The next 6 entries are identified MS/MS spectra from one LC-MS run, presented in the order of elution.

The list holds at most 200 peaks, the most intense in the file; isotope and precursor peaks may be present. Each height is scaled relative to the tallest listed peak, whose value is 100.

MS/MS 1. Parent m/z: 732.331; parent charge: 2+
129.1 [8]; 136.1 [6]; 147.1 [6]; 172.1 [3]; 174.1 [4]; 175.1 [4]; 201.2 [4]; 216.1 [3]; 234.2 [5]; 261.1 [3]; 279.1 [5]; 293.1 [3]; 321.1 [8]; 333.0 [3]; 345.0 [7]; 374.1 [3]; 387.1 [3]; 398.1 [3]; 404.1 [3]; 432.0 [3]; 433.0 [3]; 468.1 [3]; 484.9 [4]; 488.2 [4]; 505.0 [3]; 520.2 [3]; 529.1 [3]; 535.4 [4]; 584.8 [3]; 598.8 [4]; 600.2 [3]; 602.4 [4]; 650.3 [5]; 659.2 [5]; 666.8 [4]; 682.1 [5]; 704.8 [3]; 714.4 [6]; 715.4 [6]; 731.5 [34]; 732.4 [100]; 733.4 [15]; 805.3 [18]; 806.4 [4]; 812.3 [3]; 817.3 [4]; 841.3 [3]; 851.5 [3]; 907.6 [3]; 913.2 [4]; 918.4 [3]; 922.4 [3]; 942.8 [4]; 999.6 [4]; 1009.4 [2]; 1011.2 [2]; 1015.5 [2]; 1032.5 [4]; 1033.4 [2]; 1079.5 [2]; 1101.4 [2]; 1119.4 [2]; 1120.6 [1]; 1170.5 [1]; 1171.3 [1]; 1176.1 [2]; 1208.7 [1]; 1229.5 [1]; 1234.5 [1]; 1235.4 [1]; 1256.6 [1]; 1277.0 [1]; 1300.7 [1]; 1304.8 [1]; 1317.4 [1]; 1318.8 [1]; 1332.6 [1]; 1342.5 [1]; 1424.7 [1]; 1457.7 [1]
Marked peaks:
ion	m/z
y8+	805.3
y1-H2O+	129.1
b3+	345.0
y1+	147.1
b6+	659.2
b1+	174.1
y10+	1032.5
y8+ 13C	806.4
b5-NH3+	529.1
b4+	432.0
a4+	404.1
y9+	918.4
b8-H2O+	812.3
y5+	520.2
y11+	1119.4
y10+ 13C	1033.4
y11+ 13C	1120.6
b12-NH3+	1229.5
b13+	1317.4
Peptide matches:
1. (ac)-MNGSNIGNNTSNAK (prob. 0.99)
Share of listed intensity explained: 20%; Backbone bonds with an ion: 7 of 13

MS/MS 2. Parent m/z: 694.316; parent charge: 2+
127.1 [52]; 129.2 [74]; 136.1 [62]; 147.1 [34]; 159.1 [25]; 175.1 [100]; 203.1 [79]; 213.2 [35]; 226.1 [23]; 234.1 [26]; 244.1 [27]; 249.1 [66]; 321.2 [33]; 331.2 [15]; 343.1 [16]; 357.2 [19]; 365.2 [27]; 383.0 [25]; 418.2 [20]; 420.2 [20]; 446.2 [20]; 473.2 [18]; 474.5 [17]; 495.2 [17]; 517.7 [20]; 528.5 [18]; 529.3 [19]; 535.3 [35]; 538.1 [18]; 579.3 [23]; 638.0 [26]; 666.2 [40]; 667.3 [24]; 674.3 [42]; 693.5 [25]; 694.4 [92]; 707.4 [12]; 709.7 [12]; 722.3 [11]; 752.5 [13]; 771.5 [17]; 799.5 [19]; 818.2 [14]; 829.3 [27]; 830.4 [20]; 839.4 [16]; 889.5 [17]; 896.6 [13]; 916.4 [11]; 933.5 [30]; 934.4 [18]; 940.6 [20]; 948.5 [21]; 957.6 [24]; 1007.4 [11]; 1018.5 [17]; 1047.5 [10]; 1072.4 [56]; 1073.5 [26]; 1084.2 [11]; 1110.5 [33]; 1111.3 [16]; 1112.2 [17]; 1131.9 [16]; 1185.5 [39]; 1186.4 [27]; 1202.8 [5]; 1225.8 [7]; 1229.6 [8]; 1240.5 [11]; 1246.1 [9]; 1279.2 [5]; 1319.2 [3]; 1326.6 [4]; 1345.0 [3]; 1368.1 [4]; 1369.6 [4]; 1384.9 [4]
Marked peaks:
ion	m/z
a2+	175.1
b2+	203.1
y1-H2O+	129.2
immonium Y	136.1
y9+	1072.4
y6+	666.2
y10+	1185.5
y5+	535.3
y1+	147.1
y3+	321.2
y10+ 13C	1186.4
y7+	829.3
y2+	234.1
y9+ 13C	1073.5
y8+	957.6
y4+	420.2
b6+	722.3
Peptide matches:
1. AMLDQYMDVSSK (prob. 0.99)
Share of listed intensity explained: 38%; Backbone bonds with an ion: 10 of 11

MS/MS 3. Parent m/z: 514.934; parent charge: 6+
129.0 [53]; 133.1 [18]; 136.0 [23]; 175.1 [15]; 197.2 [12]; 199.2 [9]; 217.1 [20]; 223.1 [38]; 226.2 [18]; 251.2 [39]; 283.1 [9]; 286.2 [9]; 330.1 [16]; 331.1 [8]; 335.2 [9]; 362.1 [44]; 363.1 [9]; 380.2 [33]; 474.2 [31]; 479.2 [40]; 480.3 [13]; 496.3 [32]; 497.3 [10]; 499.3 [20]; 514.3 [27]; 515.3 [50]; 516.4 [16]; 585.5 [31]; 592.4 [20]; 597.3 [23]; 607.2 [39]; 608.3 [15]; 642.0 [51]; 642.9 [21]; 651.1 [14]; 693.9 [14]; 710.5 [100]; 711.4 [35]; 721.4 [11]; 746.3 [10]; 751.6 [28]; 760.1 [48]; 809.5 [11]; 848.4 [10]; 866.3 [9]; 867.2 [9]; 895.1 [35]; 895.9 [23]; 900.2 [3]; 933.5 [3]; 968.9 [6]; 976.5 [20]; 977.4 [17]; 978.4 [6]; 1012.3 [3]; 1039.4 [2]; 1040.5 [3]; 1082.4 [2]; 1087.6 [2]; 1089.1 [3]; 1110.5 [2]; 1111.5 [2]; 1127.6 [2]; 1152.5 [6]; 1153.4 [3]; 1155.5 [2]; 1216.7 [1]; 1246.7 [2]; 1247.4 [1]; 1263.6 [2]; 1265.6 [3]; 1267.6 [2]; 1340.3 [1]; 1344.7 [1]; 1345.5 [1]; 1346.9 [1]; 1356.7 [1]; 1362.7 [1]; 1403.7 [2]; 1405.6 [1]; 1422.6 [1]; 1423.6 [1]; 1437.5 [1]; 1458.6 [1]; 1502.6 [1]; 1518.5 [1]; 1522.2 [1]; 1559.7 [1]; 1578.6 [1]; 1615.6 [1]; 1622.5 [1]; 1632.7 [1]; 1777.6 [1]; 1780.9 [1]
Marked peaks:
ion	m/z
y11++	710.5
y10++	642.0
y12++	760.1
b3-H2O+	362.1
b4+	479.2
b5+	607.2
b2+	251.2
a2+	223.1
y15++	895.1
b3+	380.2
y9++	585.5
y19+++	751.6
y15+++	597.3
immonium Y	136.0
y16++	976.5
b5+ 13C	608.3
y1+	175.1
b18+++	693.9
b4+ 13C	480.3
y6+	721.4
y13++	809.5
y14++	866.3
b3-H2O+ 13C	363.1
y2-NH3+	286.2
y9-NH3+	1152.5
y10-NH3+	1265.6
y18-H2O++	1089.1
y9-NH3+ 13C	1153.4
Peptide matches:
1. HIEVQILGDKYGNVVHLYERDCSIQR (prob. 0.99)
Share of listed intensity explained: 55%; Backbone bonds with an ion: 16 of 25

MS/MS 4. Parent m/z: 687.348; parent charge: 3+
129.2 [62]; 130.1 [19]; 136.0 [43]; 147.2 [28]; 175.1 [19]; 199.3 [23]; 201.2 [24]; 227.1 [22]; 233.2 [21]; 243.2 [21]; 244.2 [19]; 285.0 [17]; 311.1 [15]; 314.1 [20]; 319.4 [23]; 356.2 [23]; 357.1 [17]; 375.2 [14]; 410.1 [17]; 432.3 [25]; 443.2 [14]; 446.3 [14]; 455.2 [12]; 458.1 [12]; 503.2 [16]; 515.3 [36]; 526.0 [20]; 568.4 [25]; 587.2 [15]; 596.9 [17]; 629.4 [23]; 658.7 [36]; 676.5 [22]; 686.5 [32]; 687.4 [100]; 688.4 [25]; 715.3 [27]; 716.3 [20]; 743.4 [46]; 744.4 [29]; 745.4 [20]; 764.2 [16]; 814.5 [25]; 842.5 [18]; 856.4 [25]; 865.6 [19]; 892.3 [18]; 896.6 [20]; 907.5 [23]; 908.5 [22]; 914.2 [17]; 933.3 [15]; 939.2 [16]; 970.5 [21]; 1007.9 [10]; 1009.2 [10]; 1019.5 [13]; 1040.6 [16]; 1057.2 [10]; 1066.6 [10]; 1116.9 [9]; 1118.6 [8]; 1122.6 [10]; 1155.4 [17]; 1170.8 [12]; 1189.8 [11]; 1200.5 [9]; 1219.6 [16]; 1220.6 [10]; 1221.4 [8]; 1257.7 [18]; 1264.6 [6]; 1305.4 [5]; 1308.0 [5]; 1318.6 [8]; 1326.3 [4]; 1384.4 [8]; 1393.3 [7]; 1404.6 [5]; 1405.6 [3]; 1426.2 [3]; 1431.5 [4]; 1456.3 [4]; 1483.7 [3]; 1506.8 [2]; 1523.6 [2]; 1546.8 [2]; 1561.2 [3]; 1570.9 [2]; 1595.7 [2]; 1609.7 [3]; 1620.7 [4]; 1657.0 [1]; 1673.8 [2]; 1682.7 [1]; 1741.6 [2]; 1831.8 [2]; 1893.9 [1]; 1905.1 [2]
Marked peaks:
ion	m/z
y1-H2O+	129.2
y12++	658.7
y1+	147.2
y4+	432.3
b11-H2O++	568.4
y8+	907.5
b3+	356.2
y3+	319.4
b2+	243.2
y11+	1219.6
y5+	503.2
y10+	1122.6
y11+ 13C	1220.6
Peptide matches:
1. QNIAFLGPPSQAM(ox)WALGDK (prob. 0.98)
Share of listed intensity explained: 20%; Backbone bonds with an ion: 10 of 18

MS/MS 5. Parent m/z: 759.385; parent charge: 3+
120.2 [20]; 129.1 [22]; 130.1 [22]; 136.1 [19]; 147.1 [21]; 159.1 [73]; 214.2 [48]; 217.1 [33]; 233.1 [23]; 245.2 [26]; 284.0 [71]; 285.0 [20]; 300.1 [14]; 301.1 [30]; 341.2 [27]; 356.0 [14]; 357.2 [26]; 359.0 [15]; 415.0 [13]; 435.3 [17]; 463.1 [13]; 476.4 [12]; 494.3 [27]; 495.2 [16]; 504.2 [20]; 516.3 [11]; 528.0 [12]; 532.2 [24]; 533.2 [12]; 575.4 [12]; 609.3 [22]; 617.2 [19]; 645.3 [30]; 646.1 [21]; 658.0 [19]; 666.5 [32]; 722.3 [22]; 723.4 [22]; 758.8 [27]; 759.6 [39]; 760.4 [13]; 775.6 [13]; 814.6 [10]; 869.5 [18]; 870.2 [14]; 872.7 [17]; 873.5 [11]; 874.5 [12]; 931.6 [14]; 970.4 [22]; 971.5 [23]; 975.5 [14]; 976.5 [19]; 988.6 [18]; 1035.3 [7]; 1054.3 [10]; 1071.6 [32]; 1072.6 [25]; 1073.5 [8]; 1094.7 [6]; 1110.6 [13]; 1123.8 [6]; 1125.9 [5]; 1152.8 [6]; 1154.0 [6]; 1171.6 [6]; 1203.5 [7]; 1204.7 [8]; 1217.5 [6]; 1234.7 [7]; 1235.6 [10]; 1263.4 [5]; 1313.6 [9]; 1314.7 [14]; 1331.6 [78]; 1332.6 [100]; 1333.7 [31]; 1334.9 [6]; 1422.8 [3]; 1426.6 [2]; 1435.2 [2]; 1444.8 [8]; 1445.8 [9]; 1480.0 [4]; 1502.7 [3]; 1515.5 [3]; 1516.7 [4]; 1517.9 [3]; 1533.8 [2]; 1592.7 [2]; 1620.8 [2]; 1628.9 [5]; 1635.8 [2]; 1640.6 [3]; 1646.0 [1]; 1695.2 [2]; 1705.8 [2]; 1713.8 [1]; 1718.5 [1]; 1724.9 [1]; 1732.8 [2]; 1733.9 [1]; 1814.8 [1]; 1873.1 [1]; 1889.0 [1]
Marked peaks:
ion	m/z
y11+	1331.6
immonium W	159.1
b2-NH3+	284.0
y11++	666.5
y9+	1071.6
b2+	301.1
b11-H2O++	645.3
y4+	494.3
y3+	357.2
y9+ 13C	1072.6
y8+	970.4
y12++	723.4
y5+	609.3
y1-H2O+	129.1
y6+	722.3
y1+	147.1
immonium Y	136.1
y7+	869.5
y17++	988.6
y7++	435.3
y11-H2O+	1313.6
y12+ 13C	1445.8
y12+	1444.8
y10+	1234.7
y10-NH3+	1217.5
Peptide matches:
1. WNPFSEALPYTTFIDHPLK (prob. 0.99)
Share of listed intensity explained: 40%; Backbone bonds with an ion: 12 of 18

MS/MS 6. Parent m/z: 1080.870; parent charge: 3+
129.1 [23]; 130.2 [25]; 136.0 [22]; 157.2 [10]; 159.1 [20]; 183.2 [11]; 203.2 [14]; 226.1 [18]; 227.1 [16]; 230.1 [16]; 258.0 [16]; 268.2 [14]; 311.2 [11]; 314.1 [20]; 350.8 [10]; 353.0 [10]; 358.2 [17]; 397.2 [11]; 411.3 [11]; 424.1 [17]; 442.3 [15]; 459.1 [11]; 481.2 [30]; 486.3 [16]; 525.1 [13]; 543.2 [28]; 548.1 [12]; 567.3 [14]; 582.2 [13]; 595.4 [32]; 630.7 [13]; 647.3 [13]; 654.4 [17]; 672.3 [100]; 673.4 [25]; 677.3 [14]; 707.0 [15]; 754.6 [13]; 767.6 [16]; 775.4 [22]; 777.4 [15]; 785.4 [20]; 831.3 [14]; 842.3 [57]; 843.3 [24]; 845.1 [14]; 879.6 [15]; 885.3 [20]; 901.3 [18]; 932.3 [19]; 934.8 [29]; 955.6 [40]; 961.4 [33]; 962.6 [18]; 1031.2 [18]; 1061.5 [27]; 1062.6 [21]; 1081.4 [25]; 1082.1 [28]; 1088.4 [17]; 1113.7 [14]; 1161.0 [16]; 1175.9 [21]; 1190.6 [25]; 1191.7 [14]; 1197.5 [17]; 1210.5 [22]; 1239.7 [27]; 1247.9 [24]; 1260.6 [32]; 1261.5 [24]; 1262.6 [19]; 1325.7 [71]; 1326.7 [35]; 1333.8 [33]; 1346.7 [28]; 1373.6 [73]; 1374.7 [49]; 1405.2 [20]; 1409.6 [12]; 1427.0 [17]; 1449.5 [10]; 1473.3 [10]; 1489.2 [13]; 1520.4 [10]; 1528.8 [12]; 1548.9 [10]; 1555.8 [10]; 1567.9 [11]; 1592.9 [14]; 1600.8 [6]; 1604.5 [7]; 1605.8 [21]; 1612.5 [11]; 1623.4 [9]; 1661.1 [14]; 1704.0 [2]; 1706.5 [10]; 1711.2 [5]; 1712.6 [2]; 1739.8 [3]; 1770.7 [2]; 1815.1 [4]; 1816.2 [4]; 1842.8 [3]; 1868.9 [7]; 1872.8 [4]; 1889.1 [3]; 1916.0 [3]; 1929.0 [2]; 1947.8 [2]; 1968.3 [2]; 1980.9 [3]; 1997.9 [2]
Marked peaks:
ion	m/z
y6+	672.3
b11+	1373.6
y12+	1325.7
y8+	842.3
b11+ 13C	1374.7
y9+	955.6
y12+ 13C	1326.7
b7+	961.4
b23++	1333.8
b10+	1260.6
b9++	595.4
b7++	481.2
y17++	934.8
y6+ 13C	673.4
y8+ 13C	843.3
b10+ 13C	1261.5
a1+ or y1-H2O+	129.1
b6+	775.4
y7+	785.4
immonium W	159.1
b7+ 13C	962.6
b5+	647.3
y13-NH3+	1409.6
b4+	548.1
b16+	1916.0
y18+	1980.9
y16+	1770.7
Peptide matches:
1. RDEFVQWVEALPDTQTPSWLGLPNNAEK (prob. 0.99)
Share of listed intensity explained: 41%; Backbone bonds with an ion: 14 of 27

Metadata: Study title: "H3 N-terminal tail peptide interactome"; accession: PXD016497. The sample analysed here came from Xenopus laevis. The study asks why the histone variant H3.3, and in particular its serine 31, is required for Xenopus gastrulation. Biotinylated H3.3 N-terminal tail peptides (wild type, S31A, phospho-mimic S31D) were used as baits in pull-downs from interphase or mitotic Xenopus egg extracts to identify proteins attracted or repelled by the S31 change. Experimental condition: material: egg extract; extract: biotinylated H3.3 N-terminal tail peptide pull-down, streptavidin beads. Protease used: trypsin. Instrument = Orbitrap Fusion; fragmentation = HCD. Fragment m/z values are accurate only to about 0.5.